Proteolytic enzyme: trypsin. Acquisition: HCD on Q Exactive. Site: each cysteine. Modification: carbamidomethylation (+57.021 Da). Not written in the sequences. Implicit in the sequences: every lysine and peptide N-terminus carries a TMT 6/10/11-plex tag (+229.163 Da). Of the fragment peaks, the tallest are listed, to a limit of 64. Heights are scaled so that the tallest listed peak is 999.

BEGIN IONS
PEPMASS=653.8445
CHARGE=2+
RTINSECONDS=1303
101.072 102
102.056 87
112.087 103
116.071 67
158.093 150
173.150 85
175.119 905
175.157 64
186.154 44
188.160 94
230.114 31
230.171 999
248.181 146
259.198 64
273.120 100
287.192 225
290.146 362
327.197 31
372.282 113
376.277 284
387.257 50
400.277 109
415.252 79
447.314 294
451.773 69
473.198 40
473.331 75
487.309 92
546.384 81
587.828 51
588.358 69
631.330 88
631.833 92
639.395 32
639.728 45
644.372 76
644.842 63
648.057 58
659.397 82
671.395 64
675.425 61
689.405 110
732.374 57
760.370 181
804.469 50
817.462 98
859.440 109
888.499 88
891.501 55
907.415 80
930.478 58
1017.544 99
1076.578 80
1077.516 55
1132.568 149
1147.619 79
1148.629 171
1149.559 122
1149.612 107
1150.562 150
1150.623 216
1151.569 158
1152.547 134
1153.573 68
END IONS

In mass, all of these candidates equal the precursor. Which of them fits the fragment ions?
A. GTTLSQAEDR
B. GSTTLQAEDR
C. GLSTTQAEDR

GLSTTQAEDR, labeled C. Count of matched b and y ions: 8 for A, 8 for B and 12 for C.

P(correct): 99%
Ion assignments: 101.072 imm(Q), 102.056 imm(E), 112.087 imm(R-NH3), 158.093 y_1-NH3, 175.119 y_1, 230.171 whole tag, 259.198 a_1, 273.120 y_2-NH3, 287.192 b_1, 290.146 y_2, 372.282 a_2, 400.277 b_2, 473.198 y_4-NH3, 487.309 b_3, 588.358 b_4, 644.842 prec-H2O^2, 671.395 b_5-H2O, 689.405 b_5, 817.462 b_6, 888.499 b_7, 907.415 y_8, 1017.544 b_8, 1132.568 b_9
Likely interfering peptide: GQSEEVAK (2+), giving 376.277 y_1, 415.252 b_2, 447.314 y_2, 546.384 y_3, 631.330 b_4, 675.425 y_4, 760.370 b_5, 804.469 y_5, 859.440 b_6, 891.501 y_6, 930.478 b_7